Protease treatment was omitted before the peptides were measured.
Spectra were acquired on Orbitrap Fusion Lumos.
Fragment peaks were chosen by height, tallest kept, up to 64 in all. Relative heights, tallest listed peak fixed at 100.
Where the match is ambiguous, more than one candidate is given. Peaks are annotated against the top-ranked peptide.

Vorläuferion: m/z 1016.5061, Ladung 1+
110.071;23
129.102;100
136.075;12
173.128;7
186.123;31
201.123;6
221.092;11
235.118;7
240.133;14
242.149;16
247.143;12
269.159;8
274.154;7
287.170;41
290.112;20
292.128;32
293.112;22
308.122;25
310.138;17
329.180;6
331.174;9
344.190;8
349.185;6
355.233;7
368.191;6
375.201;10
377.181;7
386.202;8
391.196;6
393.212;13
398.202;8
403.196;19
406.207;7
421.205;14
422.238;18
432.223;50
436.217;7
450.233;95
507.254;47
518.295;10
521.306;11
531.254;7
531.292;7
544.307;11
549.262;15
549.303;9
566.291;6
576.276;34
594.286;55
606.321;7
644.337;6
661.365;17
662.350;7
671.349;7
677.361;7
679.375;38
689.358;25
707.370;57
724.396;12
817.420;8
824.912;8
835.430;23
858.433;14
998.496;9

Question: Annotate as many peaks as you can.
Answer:
136.075: Y immonium
173.128: internal SI-CO
186.123: internal GK
201.123: internal SI
221.092: internal YG
242.149: internal IQ
287.170: b3
290.112: internal YGS-H2O
292.128: y2-H2O
308.122: internal YGS
310.138: y2
329.180: internal SIQ
349.185: internal GKY
386.202: internal GSIQ
406.207: internal GKYG
421.205: internal YGSI
422.238: a4
432.223: b4-H2O
436.217: internal KYGS
450.233: b4
507.254: b5
549.262: y5-H2O
566.291: a6
576.276: b6-H2O
594.286: b6
679.375: a7
689.358: b7-H2O
707.370: b7
817.420: b8-H2O
835.430: b8
858.433: y7
998.496: p-H2O

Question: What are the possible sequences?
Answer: TGKYGSIQY 99%

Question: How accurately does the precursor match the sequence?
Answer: The calculated m/z equals 1016.5047; accordingly, the error equals +1.3 ppm.